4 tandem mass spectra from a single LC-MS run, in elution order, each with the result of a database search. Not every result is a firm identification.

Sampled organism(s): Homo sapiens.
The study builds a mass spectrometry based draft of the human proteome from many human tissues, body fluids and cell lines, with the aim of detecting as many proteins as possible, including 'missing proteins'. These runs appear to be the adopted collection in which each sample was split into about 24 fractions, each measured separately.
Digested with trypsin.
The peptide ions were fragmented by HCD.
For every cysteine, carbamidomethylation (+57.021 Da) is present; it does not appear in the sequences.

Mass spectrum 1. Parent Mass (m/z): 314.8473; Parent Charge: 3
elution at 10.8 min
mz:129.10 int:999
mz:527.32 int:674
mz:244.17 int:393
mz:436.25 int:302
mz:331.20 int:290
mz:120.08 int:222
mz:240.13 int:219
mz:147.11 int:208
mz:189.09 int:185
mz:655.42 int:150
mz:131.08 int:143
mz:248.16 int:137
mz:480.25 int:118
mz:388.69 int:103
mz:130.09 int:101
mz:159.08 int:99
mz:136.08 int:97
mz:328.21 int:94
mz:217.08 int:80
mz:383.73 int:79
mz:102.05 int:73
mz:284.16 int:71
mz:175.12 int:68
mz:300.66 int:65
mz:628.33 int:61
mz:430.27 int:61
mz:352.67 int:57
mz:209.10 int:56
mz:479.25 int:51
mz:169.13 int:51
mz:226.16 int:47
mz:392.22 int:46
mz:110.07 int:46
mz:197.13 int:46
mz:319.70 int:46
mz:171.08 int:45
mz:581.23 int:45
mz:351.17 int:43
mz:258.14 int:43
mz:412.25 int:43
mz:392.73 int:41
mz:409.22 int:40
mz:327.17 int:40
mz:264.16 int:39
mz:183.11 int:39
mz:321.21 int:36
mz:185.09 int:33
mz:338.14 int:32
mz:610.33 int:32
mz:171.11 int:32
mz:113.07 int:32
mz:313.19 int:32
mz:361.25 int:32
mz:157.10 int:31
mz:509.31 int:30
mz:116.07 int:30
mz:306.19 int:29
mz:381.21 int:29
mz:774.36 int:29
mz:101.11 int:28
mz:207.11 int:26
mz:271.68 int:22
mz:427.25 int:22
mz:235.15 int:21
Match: ASEKPVSPK
Estimated probability: 0.99
Could also be: none
Elemental formula: C41H71N11O14
Bonds covered: 8 of 8
Source protein: Rho guanine nucleotide exchange factor 7 (ARHGEF7, Q14155)
Species: Homo sapiens
Order taken from the database: none
Assigned peaks:
mz:129.10 int:999 (y1-H2O)
mz:527.32 int:674 (y5)
mz:244.17 int:393 (y2)
mz:436.25 int:302 (y8++)
mz:331.20 int:290 (y3)
mz:120.08 int:222 (unassigned)
mz:240.13 int:219 (int EK-H2O)
mz:147.11 int:208 (y1)
mz:189.09 int:185 (int SE-CO)
mz:655.42 int:150 (y6)
mz:131.08 int:143 (a2)
mz:248.16 int:137 (unassigned)
mz:480.25 int:118 (unassigned)
mz:388.69 int:103 (unassigned)
mz:130.09 int:101 (y1-NH3)
mz:159.08 int:99 (b2)
mz:136.08 int:97 (unassigned)
mz:328.21 int:94 (y6++)
mz:217.08 int:80 (int SE)
mz:383.73 int:79 (y7-H2O++)
mz:102.05 int:73 (Imm-E)
mz:284.16 int:71 (int PVS)
mz:175.12 int:68 (unassigned)
mz:300.66 int:65 (unassigned)
mz:628.33 int:61 (unassigned)
mz:430.27 int:61 (y4)
mz:352.67 int:57 (unassigned)
mz:209.10 int:56 (unassigned)
mz:479.25 int:51 (unassigned)
mz:169.13 int:51 (int PV-CO)
mz:226.16 int:47 (y2-H2O)
mz:392.22 int:46 (unassigned)
mz:110.07 int:46 (unassigned)
mz:197.13 int:46 (int PV)
mz:319.70 int:46 (y6-NH3++)
mz:171.08 int:45 (unassigned)
mz:581.23 int:45 (unassigned)
mz:351.17 int:43 (unassigned)
mz:258.14 int:43 (int EK)
mz:412.25 int:43 (y4-H2O)
mz:392.73 int:41 (y7++)
mz:409.22 int:40 (unassigned)
mz:327.17 int:40 (unassigned)
mz:264.16 int:39 (y5++)
mz:183.11 int:39 (unassigned)
mz:321.21 int:36 (unassigned)
mz:185.09 int:33 (int SP)
mz:338.14 int:32 (unassigned)
mz:610.33 int:32 (unassigned)
mz:171.11 int:32 (unassigned)
mz:113.07 int:32 (unassigned)
mz:313.19 int:32 (y3-H2O)
mz:361.25 int:32 (unassigned)
mz:157.10 int:31 (y3-H2O++)
mz:509.31 int:30 (y5-H2O)
mz:116.07 int:30 (unassigned)
mz:306.19 int:29 (unassigned)
mz:381.21 int:29 (unassigned)
mz:774.36 int:29 (unassigned)
mz:101.11 int:28 (Imm-K)
mz:207.11 int:26 (unassigned)
mz:271.68 int:22 (unassigned)
mz:427.25 int:22 (y8-H2O++)
mz:235.15 int:21 (unassigned)

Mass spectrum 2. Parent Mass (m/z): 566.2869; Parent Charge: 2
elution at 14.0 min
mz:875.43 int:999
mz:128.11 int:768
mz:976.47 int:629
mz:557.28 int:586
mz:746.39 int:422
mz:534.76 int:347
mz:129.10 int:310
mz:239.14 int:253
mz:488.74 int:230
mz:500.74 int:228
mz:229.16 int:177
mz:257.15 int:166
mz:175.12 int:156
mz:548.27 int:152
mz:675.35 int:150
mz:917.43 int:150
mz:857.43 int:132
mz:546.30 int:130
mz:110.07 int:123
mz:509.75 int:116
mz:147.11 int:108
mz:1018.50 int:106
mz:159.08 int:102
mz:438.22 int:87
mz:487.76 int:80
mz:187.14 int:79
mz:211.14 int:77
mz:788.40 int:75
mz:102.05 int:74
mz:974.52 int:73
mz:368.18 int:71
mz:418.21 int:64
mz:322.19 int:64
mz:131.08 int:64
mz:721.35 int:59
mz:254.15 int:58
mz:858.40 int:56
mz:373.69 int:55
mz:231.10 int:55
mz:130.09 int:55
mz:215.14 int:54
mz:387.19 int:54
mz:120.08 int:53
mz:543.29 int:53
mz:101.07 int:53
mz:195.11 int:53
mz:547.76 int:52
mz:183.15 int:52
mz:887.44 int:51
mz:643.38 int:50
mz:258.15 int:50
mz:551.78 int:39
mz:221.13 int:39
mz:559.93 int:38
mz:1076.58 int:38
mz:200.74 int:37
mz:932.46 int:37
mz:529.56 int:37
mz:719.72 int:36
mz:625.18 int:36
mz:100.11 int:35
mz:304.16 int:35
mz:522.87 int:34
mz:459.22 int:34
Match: (ac)-ITEAEKNER
Estimated probability: 0.99
Could also be: none
Elemental formula: C46H78N14O19
Bonds covered: 8 of 8
Source protein: Ezrin (EZR, P15311)
Species: Homo sapiens
Order taken from the database: none
Assigned peaks:
mz:875.43 int:999 (y7)
mz:128.11 int:768 (a1)
mz:976.47 int:629 (y8)
mz:557.28 int:586 (p-H2O++)
mz:746.39 int:422 (y6)
mz:534.76 int:347 (unassigned)
mz:129.10 int:310 (unassigned)
mz:239.14 int:253 (b2-H2O)
mz:488.74 int:230 (y8++)
mz:500.74 int:228 (unassigned)
mz:229.16 int:177 (a2)
mz:257.15 int:166 (b2)
mz:175.12 int:156 (y1)
mz:548.27 int:152 (unassigned)
mz:675.35 int:150 (y5)
mz:917.43 int:150 (unassigned)
mz:857.43 int:132 (y7-H2O)
mz:546.30 int:130 (y4)
mz:110.07 int:123 (unassigned)
mz:509.75 int:116 (unassigned)
mz:147.11 int:108 (unassigned)
mz:1018.50 int:106 (unassigned)
mz:159.08 int:102 (unassigned)
mz:438.22 int:87 (y7++)
mz:487.76 int:80 (unassigned)
mz:187.14 int:79 (unassigned)
mz:211.14 int:77 (unassigned)
mz:788.40 int:75 (unassigned)
mz:102.05 int:74 (Imm-E)
mz:974.52 int:73 (unassigned)
mz:368.18 int:71 (b3-H2O)
mz:418.21 int:64 (y3)
mz:322.19 int:64 (unassigned)
mz:131.08 int:64 (unassigned)
mz:721.35 int:59 (unassigned)
mz:254.15 int:58 (unassigned)
mz:858.40 int:56 (y7-NH3)
mz:373.69 int:55 (y6++)
mz:231.10 int:55 (int TE)
mz:130.09 int:55 (unassigned)
mz:215.14 int:54 (unassigned)
mz:387.19 int:54 (unassigned)
mz:120.08 int:53 (unassigned)
mz:543.29 int:53 (unassigned)
mz:101.07 int:53 (unassigned)
mz:195.11 int:53 (unassigned)
mz:547.76 int:52 (unassigned)
mz:183.15 int:52 (unassigned)
mz:887.44 int:51 (unassigned)
mz:643.38 int:50 (unassigned)
mz:258.15 int:50 (int EK)
mz:551.78 int:39 (unassigned)
mz:221.13 int:39 (unassigned)
mz:559.93 int:38 (unassigned)
mz:1076.58 int:38 (unassigned)
mz:200.74 int:37 (unassigned)
mz:932.46 int:37 (unassigned)
mz:529.56 int:37 (unassigned)
mz:719.72 int:36 (unassigned)
mz:625.18 int:36 (unassigned)
mz:100.11 int:35 (unassigned)
mz:304.16 int:35 (y2)
mz:522.87 int:34 (unassigned)
mz:459.22 int:34 (unassigned)

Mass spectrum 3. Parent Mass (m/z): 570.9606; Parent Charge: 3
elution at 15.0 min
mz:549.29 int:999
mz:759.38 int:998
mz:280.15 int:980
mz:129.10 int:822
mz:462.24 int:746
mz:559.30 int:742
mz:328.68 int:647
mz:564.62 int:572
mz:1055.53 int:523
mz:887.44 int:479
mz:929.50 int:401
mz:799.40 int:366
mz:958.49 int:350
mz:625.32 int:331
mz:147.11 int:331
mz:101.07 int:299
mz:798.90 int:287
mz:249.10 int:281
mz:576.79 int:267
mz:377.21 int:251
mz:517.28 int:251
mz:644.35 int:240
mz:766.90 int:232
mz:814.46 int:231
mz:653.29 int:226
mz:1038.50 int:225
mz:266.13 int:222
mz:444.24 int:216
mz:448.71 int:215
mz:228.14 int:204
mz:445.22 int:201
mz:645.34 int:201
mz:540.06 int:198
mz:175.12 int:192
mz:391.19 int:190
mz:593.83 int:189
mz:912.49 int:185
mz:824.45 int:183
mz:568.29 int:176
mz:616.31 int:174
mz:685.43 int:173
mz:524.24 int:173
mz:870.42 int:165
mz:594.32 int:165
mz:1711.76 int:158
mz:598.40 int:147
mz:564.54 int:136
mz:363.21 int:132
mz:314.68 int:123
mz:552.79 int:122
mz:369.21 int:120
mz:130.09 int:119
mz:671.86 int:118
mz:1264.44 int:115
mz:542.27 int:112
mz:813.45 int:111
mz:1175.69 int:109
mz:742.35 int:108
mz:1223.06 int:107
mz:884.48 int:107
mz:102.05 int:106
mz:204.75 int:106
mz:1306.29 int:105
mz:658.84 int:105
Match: QHPVPPPAQNQNQ(deam)VR
Estimated probability: 0.50
Could also be: QHPVPPPAQNQN(deam)QVR (confidence 0.45)
Source protein: Zyxin (ZYX, Q15942)
Species: Homo sapiens
Assigned peaks for the leading candidate:
mz:549.29 int:999 (unassigned)
mz:759.38 int:998 (y6)
mz:280.15 int:980 (b5++)
mz:129.10 int:822 (unassigned)
mz:462.24 int:746 (b4)
mz:559.30 int:742 (b5)
mz:328.68 int:647 (b6++)
mz:564.62 int:572 (unassigned)
mz:1055.53 int:523 (y9)
mz:887.44 int:479 (y7)
mz:929.50 int:401 (unassigned)
mz:799.40 int:366 (unassigned)
mz:958.49 int:350 (unassigned)
mz:625.32 int:331 (y11++)
mz:147.11 int:331 (unassigned)
mz:101.07 int:299 (a1)
mz:798.90 int:287 (unassigned)
mz:249.10 int:281 (b2-NH3)
mz:576.79 int:267 (y10++)
mz:377.21 int:251 (b7++)
mz:517.28 int:251 (y4)
mz:644.35 int:240 (unassigned)
mz:766.90 int:232 (unassigned)
mz:814.46 int:231 (unassigned)
mz:653.29 int:226 (unassigned)
mz:1038.50 int:225 (y9-NH3)
mz:266.13 int:222 (b2)
mz:444.24 int:216 (b4-H2O)
mz:448.71 int:215 (unassigned)
mz:228.14 int:204 (unassigned)
mz:445.22 int:201 (b4-NH3)
mz:645.34 int:201 (unassigned)
mz:540.06 int:198 (unassigned)
mz:175.12 int:192 (y1)
mz:391.19 int:190 (unassigned)
mz:593.83 int:189 (unassigned)
mz:912.49 int:185 (unassigned)
mz:824.45 int:183 (b8)
mz:568.29 int:176 (y10-NH3++)
mz:616.31 int:174 (unassigned)
mz:685.43 int:173 (unassigned)
mz:524.24 int:173 (unassigned)
mz:870.42 int:165 (y7-NH3)
mz:594.32 int:165 (unassigned)
mz:1711.76 int:158 (unassigned)
mz:598.40 int:147 (unassigned)
mz:564.54 int:136 (unassigned)
mz:363.21 int:132 (unassigned)
mz:314.68 int:123 (unassigned)
mz:552.79 int:122 (unassigned)
mz:369.21 int:120 (unassigned)
mz:130.09 int:119 (unassigned)
mz:671.86 int:118 (unassigned)
mz:1264.44 int:115 (unassigned)
mz:542.27 int:112 (b5-NH3)
mz:813.45 int:111 (unassigned)
mz:1175.69 int:109 (unassigned)
mz:742.35 int:108 (y6-NH3)
mz:1223.06 int:107 (unassigned)
mz:884.48 int:107 (unassigned)
mz:102.05 int:106 (unassigned)
mz:204.75 int:106 (unassigned)
mz:1306.29 int:105 (unassigned)
mz:658.84 int:105 (unassigned)

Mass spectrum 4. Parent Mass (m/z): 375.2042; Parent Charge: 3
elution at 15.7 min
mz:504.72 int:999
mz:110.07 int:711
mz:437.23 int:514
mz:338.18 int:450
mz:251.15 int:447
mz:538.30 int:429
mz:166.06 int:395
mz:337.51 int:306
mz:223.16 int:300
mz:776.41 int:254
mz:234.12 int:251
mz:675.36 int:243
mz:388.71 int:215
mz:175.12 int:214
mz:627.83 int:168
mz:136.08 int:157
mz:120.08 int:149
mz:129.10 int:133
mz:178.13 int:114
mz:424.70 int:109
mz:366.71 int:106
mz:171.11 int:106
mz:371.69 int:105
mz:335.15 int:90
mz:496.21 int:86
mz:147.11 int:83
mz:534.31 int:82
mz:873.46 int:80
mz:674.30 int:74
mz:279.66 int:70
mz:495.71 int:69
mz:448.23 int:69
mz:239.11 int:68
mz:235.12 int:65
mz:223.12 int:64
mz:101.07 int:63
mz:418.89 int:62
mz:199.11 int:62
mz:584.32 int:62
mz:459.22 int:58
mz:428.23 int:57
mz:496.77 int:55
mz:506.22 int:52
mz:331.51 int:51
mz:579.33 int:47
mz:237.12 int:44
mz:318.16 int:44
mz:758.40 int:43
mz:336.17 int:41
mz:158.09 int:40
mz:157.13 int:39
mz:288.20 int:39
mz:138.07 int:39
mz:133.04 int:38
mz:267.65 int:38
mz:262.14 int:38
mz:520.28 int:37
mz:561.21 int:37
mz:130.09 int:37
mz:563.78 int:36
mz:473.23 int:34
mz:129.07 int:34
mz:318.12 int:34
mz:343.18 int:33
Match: LHPTHYSIR
Estimated probability: 0.99
Could also be: none
Elemental formula: C51H78N16O13
Bonds covered: 7 of 8
Source protein: Coagulation factor VIII (F8, P00451)
Species: Homo sapiens
Order taken from the database: Y6-S7
Assigned peaks:
mz:504.72 int:999 (unassigned)
mz:110.07 int:711 (Imm-H)
mz:437.23 int:514 (y7++)
mz:338.18 int:450 (y5++)
mz:251.15 int:447 (b2)
mz:538.30 int:429 (y4)
mz:166.06 int:395 (unassigned)
mz:337.51 int:306 (y8+++)
mz:223.16 int:300 (a2)
mz:776.41 int:254 (y6)
mz:234.12 int:251 (unassigned)
mz:675.36 int:243 (y5)
mz:388.71 int:215 (y6++)
mz:175.12 int:214 (y1)
mz:627.83 int:168 (unassigned)
mz:136.08 int:157 (Imm-Y)
mz:120.08 int:149 (unassigned)
mz:129.10 int:133 (unassigned)
mz:178.13 int:114 (unassigned)
mz:424.70 int:109 (unassigned)
mz:366.71 int:106 (unassigned)
mz:171.11 int:106 (int PT-CO)
mz:371.69 int:105 (unassigned)
mz:335.15 int:90 (unassigned)
mz:496.21 int:86 (unassigned)
mz:147.11 int:83 (unassigned)
mz:534.31 int:82 (unassigned)
mz:873.46 int:80 (y7)
mz:674.30 int:74 (unassigned)
mz:279.66 int:70 (unassigned)
mz:495.71 int:69 (unassigned)
mz:448.23 int:69 (unassigned)
mz:239.11 int:68 (int TH)
mz:235.12 int:65 (int HP)
mz:223.12 int:64 (unassigned)
mz:101.07 int:63 (unassigned)
mz:418.89 int:62 (unassigned)
mz:199.11 int:62 (int PT)
mz:584.32 int:62 (unassigned)
mz:459.22 int:58 (unassigned)
mz:428.23 int:57 (y7-H2O++)
mz:496.77 int:55 (unassigned)
mz:506.22 int:52 (unassigned)
mz:331.51 int:51 (unassigned)
mz:579.33 int:47 (unassigned)
mz:237.12 int:44 (unassigned)
mz:318.16 int:44 (int HPT-H2O)
mz:758.40 int:43 (y6-H2O)
mz:336.17 int:41 (int HPT)
mz:158.09 int:40 (y1-NH3)
mz:157.13 int:39 (unassigned)
mz:288.20 int:39 (y2)
mz:138.07 int:39 (unassigned)
mz:133.04 int:38 (unassigned)
mz:267.65 int:38 (unassigned)
mz:262.14 int:38 (unassigned)
mz:520.28 int:37 (unassigned)
mz:561.21 int:37 (unassigned)
mz:130.09 int:37 (unassigned)
mz:563.78 int:36 (unassigned)
mz:473.23 int:34 (int HPTH)
mz:129.07 int:34 (unassigned)
mz:318.12 int:34 (unassigned)
mz:343.18 int:33 (unassigned)